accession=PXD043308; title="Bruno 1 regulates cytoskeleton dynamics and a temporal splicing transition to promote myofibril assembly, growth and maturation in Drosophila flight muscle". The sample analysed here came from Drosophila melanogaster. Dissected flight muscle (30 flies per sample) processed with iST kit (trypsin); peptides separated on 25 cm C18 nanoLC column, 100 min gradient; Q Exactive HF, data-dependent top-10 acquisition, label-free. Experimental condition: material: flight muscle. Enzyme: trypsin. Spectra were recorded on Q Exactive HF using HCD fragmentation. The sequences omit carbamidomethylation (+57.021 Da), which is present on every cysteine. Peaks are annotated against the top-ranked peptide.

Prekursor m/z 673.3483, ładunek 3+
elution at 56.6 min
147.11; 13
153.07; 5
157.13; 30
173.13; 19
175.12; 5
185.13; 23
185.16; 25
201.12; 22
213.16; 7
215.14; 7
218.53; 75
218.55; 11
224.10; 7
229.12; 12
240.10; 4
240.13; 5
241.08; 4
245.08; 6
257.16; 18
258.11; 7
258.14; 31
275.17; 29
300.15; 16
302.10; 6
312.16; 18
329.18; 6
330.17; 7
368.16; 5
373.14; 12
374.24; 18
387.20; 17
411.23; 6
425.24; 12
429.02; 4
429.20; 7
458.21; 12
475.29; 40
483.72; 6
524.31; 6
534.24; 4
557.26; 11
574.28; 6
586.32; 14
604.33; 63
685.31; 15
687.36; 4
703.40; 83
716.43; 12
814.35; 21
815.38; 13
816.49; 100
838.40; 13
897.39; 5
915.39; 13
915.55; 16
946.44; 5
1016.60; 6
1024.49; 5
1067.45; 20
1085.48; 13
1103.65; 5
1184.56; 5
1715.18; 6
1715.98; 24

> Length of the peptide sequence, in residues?
19 residues.

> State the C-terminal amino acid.
Lysine (K).

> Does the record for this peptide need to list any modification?
The answer is no.

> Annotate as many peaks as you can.
147.11 y1 +K, 275.17 y2 +Q, 374.24 y3 +V, 475.29 y4 +T, 604.33 y5 +E, 703.40 y6 +V, 816.49 y7 +I, 915.55 y8 +V, 1016.60 y9 +T, 185.13 b2 +LA, 300.15 b3 +D, 429.20 b4 +E, 557.26 b6 +GA, 685.31 b7 +Q, 814.35 b8 +E, 915.39 b9 +T, 257.16 y2-H2O, 258.14 y2-NH3, 586.32 y5-H2O, 897.39 b9-H2O, 1085.48 b11-H2O, 157.13 a2, 173.13 int TV-CO, 185.16 int VI-CO, 201.12 int TV, 213.16 int VI, 229.12 int VE, 240.10 int QE-H2O, 245.08 int DE, 258.11 int QE, 302.10 int DEG, 312.16 int VET-H2O, 329.18 int TVQ, 330.17 int VET, 373.14 int ADEG

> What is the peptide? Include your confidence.
LADEGAQETSTVIVETVQK
Match confidence: 0.99